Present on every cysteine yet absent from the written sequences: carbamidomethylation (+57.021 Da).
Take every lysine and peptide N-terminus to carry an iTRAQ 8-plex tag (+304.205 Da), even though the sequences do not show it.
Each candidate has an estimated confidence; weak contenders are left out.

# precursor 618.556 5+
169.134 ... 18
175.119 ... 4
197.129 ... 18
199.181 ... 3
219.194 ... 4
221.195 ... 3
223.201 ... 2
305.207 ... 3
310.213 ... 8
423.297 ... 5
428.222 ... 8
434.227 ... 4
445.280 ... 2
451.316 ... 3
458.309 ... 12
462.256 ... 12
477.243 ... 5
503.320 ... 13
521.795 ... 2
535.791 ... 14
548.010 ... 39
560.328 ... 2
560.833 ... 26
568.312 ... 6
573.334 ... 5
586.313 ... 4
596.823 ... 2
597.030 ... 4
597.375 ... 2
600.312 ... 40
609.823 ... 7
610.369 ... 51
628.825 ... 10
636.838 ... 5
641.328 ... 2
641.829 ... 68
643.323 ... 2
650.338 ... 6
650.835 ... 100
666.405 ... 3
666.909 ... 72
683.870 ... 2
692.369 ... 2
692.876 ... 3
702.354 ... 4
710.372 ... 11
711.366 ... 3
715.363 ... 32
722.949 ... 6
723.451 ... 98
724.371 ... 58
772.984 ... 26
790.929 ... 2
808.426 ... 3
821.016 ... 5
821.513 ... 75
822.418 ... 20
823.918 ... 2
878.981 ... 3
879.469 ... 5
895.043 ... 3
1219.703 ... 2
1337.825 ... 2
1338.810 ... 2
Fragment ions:
ion	m/z
y1 +R	175.12
y4 +GII	458.31
y5 +D	573.33
y6(2+) +K	503.32
y7(2+) +D	560.83
y8(2+) +V	610.37
y9(2+) +L	666.91
y10(2+) +I	723.45
y11(2+) +V	772.98
y12(2+) +P	821.51
y12(3+)	548.01
y13(2+) +F	895.04
y13(3+)	597.03
b5(2+)	462.26
b6(2+) +F	535.79
b7(2+) +E	600.31
b8(2+) +T	650.84
b9(2+) +F	724.37
b12(2+) +PVI	878.98
b8-H2O(2+)	641.83
b9-H2O(2+)	715.36
internal PV-CO	169.13
internal PV	197.13
internal PVI	310.21
internal PVIL	423.30
Interpretation: RM[Oxidation]PAFFETFPVILVDKDGIIR
Certainty: 0.98
Could also be: n/a
Modifications: oxidation on M2
Chemical formula: C130[13C]14H230N34[15N]2O36S
Calculated mass: 3087.7405 Da
Intensity explained: 83%
Bonds covered: 14 of 20
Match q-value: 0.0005
Protein's organism: Phaeodactylum tricornutum
Measured neutral mass: 3087.744 Da
Residues whose order the peaks leave open: R1-F5, G18-I20

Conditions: Material from Phaeodactylum tricornutum was analysed. The sample: material: cells. Proteolytic enzyme: trypsin. Data acquired on LTQ Orbitrap Velos.